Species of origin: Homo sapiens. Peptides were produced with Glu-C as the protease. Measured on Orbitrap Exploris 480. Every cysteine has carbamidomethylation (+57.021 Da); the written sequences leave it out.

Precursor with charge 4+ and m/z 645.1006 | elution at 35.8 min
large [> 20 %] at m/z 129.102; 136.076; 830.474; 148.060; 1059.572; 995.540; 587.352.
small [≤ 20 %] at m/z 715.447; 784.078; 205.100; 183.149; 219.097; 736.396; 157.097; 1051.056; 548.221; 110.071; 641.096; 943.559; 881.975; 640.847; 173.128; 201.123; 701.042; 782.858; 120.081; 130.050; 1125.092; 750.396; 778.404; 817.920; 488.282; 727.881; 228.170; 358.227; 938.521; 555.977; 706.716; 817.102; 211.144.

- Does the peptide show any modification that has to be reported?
  Modifications to report: none.

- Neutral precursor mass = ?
  2576.373 Da. Working: subtract the proton mass 1.00728 from the m/z, then multiply by 4.

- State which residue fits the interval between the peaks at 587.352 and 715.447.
  The residue mass of lysine (K) is 128.095, which matches the gap of 128.095.

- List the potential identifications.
  KVTMQNLNDRLASYLDKVRALE
Confidence in the match: very high

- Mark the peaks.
  136.076 -> imm Y | 830.474 -> y7 | 148.060 -> y1 | 1059.572 -> y18 2+ | 995.540 -> y17 2+ | 587.352 -> y5 | 715.447 -> y6 | 784.078 -> y20 3+ | 1051.056 -> y18-NH3 2+ | 641.096 -> precursor-NH3 4+ isotope | 943.559 -> y8 | 881.975 -> y15 2+ | 640.847 -> precursor-NH3 4+ | 173.128 -> int(VT-CO) | 201.123 -> int(VT) | 130.050 -> y1-H2O | 1125.092 -> y19 2+ | 750.396 -> y19 3+ | 817.920 -> b14 2+ | 488.282 -> y4 | 727.881 -> b13-NH3 2+ | 228.170 -> b2 | 358.227 -> y6 2+ | 938.521 -> y16 2+ | 706.716 -> y18 3+ | 817.102 -> y21 3+ | 211.144 -> b2-NH3

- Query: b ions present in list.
  b2 and b14.

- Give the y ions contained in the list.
  y1, y4, y5, y6, y7, y8, y15, y16, y17, y18, y19, y20 and y21.

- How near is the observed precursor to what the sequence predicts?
  m/z (calc) = 645.1009; error = -0.5 ppm.